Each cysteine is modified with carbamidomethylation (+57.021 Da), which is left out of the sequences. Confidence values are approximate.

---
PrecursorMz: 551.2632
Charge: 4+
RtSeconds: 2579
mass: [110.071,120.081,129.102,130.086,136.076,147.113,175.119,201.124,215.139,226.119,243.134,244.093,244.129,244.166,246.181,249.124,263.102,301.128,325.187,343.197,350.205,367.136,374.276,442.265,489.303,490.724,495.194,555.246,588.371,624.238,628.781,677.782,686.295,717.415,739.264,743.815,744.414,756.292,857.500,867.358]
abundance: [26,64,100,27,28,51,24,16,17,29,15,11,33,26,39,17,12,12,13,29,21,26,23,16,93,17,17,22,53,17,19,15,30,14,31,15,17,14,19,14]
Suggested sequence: N[Deamidated]NHQEDKIEFDNEVDKVK
Confidence: 80%
Other candidates: NN[Deamidated]HQEDKIEFDNEVDKVK 20%
What each peak is (best match): 110.071 -> immonium H | 120.081 -> immonium F | 129.102 -> y1-18 | 130.086 -> y1-17 | 147.113 -> y1 | 215.139 -> internal IE-28 | 243.134 -> internal IE | 244.093 -> internal NE | 244.129 -> internal DK | 246.181 -> y2 | 263.102 -> internal FD | 343.197 -> internal VDK | 350.205 -> y6-18^2+ | 367.136 -> b3 | 374.276 -> y3 | 442.265 -> internal VDKV | 489.303 -> y4 | 490.724 -> b8^2+ | 495.194 -> b4 | 555.246 -> b9^2+ | 588.371 -> y5 | 624.238 -> b5 | 628.781 -> b10^2+ | 677.782 -> b11-17^2+ | 686.295 -> b11^2+ | 717.415 -> y6 | 739.264 -> b6 | 867.358 -> b7

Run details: organism=Homo sapiens. The sample: clinical group: histologically normal; time: adult; material: natural killer cells; extract: SDS-PAGE gel protein fractionation; method: gel fractionation, LTQ Orbitrap Elite; fraction: 13. Peptides were produced with trypsin as the protease. Fragmentation technique: HCD.